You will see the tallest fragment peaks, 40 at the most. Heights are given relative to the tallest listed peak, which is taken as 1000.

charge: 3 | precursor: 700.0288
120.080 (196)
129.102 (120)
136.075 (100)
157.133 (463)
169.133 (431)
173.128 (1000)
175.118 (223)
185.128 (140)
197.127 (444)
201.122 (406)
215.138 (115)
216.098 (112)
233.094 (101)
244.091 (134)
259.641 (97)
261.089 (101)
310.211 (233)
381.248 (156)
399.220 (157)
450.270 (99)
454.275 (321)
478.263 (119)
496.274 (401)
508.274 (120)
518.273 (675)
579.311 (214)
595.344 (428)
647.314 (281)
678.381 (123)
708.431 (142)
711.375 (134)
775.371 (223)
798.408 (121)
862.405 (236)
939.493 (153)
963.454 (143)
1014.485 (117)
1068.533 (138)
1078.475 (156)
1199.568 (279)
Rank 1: AIPVLADVLQDTSQEPM(+15.99)VR
Match probability: 0.99
Calculated mass: 2097.0776 Da; Matched intensity: 50%; Bond coverage: 9 of 18; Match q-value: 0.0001; Protein match: Deoxyhypusine hydroxylase (Dohh, Q99LN9); Protein's organism: Mus musculus; Stretches of unproven order: A1-I2, P3-V4, L5-Q10, P16-V18
Annotated peaks:
y4: 518.273
a2: 157.133
int(PVLADV): 595.344
int(PVLAD): 496.274
y4-CH4SO: 454.275
y5: 647.314
y7: 862.405
int(IPV): 310.211
y1: 175.118
y6: 775.371
int(VLAD): 399.220
b4: 381.248
y9: 1078.475
y8: 963.454
b2: 185.128
y6-CH4SO: 711.375
y7-CH4SO: 798.408
y9-CH4SO: 1014.485
y4++: 259.641

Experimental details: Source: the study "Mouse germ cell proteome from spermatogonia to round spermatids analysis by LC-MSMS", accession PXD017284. The sample is from Mus musculus. Sample details: material: male germ cells; fraction: fraction 2. Peptides were generated by digestion with trypsin. Instrument: Q Exactive HF; fragmentation: HCD.